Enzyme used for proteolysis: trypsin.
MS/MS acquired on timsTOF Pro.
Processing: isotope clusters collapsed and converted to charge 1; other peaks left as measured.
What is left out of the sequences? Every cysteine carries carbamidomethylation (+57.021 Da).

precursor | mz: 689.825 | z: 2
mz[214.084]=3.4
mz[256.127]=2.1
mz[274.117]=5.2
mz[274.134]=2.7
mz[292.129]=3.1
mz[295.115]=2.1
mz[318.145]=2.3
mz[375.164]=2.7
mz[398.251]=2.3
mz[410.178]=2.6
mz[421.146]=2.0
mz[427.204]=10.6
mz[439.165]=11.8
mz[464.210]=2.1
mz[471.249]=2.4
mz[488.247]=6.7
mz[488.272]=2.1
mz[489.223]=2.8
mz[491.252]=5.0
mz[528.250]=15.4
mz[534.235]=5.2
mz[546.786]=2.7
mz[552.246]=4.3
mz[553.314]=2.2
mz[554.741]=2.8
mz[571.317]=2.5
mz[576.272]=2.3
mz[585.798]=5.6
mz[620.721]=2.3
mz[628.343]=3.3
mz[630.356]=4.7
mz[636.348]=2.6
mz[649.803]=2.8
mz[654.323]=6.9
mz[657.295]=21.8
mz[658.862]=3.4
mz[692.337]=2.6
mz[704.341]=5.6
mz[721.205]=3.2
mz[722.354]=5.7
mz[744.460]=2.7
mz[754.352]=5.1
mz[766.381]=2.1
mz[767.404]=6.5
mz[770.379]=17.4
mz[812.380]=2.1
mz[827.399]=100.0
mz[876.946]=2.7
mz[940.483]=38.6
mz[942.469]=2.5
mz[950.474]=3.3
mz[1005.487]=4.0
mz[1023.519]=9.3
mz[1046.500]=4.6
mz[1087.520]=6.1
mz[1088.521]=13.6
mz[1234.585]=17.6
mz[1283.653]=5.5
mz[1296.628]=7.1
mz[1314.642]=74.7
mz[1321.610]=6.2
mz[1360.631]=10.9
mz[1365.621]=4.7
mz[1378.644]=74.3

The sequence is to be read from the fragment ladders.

From precursor m/z 689.825 and charge 2+, the neutral mass comes to 1377.635 Da.

y series, C-terminal end first, starting from the mass of water plus a proton (19.018):
y? 427.204: +408.186 = unidentified residues
y? 528.250: +101.046 = T
y? 657.295: +129.045 = E
y? 770.379: +113.084 = L/I
y? 827.399: +57.020 = G
y? 940.483: +113.084 = L/I
y? 1087.520: +147.037 = M(+15.99)
y? 1234.585: +147.065 = F
y? 1321.610: +87.025 = S
How far from the last y ion to MH+? 57.03 = G

b ladder, starting at 1.007 for a proton, read from the N-terminus:
b? 292.129: +291.122 = tentatively Q + Y, order unknown
b? 439.165: +147.036 = M(+15.99)
b? 552.246: +113.081 = L/I
b? 722.354: +170.108 = tentatively A + V, or G + L/I, order unknown

These steps get as far as GSFM[Oxidation]LGLET[408.186 Da], leaving the gaps open. L = Leu or Ile.

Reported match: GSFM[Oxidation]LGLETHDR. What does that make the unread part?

Gap 408.186 -> HDR (408.187)
The peptide's calculated mass is 1377.635 Da.

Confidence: 99%
What each peak is:
427.204 y3 +HDR
528.250 y4 +T
657.295 y5 +E
770.379 y6 +L
827.399 y7 +G
940.483 y8 +L
1087.520 y9 +M[Oxidation]
1234.585 y10 +F
1321.610 y11 +S
292.129 b3 +GSF
439.165 b4 +M[Oxidation]
552.246 b5 +L
722.354 b7 +GL
410.178 y3-NH3
1023.519 y9-CH4SO
274.117 b3-H2O
375.164 b4-CH4SO
488.247 b5-CH4SO
534.235 b5-H2O
704.341 b7-H2O
1378.644 prec
318.145 internal-M[Oxidation]LG